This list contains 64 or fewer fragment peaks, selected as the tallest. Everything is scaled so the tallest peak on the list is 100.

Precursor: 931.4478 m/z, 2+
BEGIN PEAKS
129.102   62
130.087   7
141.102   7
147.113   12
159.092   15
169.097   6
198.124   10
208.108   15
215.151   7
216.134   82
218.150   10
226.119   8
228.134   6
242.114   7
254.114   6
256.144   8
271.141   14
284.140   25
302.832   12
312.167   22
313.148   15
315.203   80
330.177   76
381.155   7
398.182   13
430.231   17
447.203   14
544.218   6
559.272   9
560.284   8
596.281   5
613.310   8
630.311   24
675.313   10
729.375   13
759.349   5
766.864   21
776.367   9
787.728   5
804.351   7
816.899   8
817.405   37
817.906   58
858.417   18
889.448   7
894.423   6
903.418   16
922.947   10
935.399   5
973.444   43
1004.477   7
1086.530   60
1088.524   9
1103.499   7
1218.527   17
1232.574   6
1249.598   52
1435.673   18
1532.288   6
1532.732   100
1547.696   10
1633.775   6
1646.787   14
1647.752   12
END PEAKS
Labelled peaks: 147.11 -> y1, 218.15 -> y2, 315.20 -> y3, 430.23 -> y4, 559.27 -> y5, 630.31 -> y6, 729.38 -> y7, 858.42 -> y8, 973.44 -> y9, 1086.53 -> y10, 1249.60 -> y11, 1435.67 -> y12, 1532.73 -> y13, 766.86 -> y13^2+, 1646.79 -> y14, 216.13 -> b2, 330.18 -> b3, 613.31 -> b5, 776.37 -> b6, 889.45 -> b7, 1004.48 -> b8, 1232.57 -> b10, 1547.70 -> b13, 129.10 -> y1-H2O, 130.09 -> y1-NH3, 198.12 -> b2-H2O, 312.17 -> b3-H2O, 313.15 -> b3-NH3, 596.28 -> b5-NH3, 759.35 -> b6-NH3, 922.95 -> p-NH3^2+, 141.10 -> internal PA-CO, 169.10 -> internal PA, 256.14 -> internal PW-CO, 284.14 -> internal PW, 398.18 -> internal NPW, 447.20 -> internal PWY, 560.28 -> internal PWYI, 675.31 -> internal PWYID, 804.35 -> internal PWYIDE, 159.09 -> imm. W
Best candidate: SKNPWYIDEVAEDPAK (confidence 99%)
Modifications: none | Elemental formula: C84H124N20O28 | Theoretical neutral mass: 1860.8894 Da | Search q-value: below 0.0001 | Protein match: Ubiquitin carboxyl-terminal hydrolase CYLD (Cyld, Q80TQ2) | Location: 367-382 | Taxon: Mus musculus | Order not fixed by the main ion series: S1-K2

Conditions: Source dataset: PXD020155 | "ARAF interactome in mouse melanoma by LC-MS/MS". The material is from Mus musculus. Conditions of this sample: strain: NRAS-mutated mouse melanoma cells; material: cultured melanoma cells; medium: HAM F-12 with 10% fetal bovine serum; extract: anti-ARAF immunoprecipitation, on-bead tryptic digest. Protein digestion was performed with trypsin. Recorded with HCD fragmentation (instrument: Q Exactive HF-X).